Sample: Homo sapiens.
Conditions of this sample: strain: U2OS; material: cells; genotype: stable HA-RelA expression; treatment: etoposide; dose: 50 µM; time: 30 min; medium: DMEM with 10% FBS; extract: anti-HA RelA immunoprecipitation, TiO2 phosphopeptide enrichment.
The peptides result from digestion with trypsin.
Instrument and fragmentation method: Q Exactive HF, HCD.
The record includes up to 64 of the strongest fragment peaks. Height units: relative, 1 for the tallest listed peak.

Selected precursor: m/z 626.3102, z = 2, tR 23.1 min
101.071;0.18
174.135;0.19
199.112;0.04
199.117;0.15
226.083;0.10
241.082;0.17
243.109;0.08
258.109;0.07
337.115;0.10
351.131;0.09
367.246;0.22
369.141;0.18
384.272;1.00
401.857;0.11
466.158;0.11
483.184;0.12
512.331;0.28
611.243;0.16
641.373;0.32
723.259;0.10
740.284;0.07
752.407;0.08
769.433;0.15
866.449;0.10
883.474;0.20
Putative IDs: no peptide assigned
Precursor neutral mass: 1250.606 Da